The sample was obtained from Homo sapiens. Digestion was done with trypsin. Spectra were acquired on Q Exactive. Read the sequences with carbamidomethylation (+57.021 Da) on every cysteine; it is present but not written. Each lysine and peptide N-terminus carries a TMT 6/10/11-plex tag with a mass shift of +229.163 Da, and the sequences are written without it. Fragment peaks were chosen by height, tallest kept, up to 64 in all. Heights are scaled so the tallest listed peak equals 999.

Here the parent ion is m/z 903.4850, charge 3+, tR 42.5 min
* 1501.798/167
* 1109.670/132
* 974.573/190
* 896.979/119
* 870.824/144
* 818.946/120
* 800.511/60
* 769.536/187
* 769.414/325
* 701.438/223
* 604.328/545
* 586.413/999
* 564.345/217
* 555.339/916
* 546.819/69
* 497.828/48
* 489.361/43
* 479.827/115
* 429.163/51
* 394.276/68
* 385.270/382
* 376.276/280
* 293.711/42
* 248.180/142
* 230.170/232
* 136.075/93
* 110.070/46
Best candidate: KLS(ph)PQDPSEDVSSVDPLK
Estimated probability: 0.99
Mods: phosphorylation on S3 | Bonds covered: 8 of 17 | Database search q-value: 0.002 | Taxon: Homo sapiens | Observed mass: 2707.433 Da | Order not fixed by the main ion series: K1-Q5, P7-V11
Marked peaks:
* 1501.798/167 y12
* 1109.670/132 b6-98
* 974.573/190 y7
* 896.979/119 n/a
* 870.824/144 parent-98^3+
* 818.946/120 b11-98^2+
* 800.511/60 y5
* 769.536/187 b3-98
* 769.414/325 b10-98^2+
* 701.438/223 y4
* 604.328/545 b6^2+
* 586.413/999 y3
* 564.345/217 n/a
* 555.339/916 b6-98^2+
* 546.819/69 b5^2+
* 497.828/48 b5-98^2+
* 489.361/43 y2
* 479.827/115 n/a
* 429.163/51 internal DPSE
* 394.276/68 n/a
* 385.270/382 b3-98^2+
* 376.276/280 y1
* 293.711/42 y3^2+
* 248.180/142 n/a
* 230.170/232 cleaved tag
* 136.075/93 n/a
* 110.070/46 n/a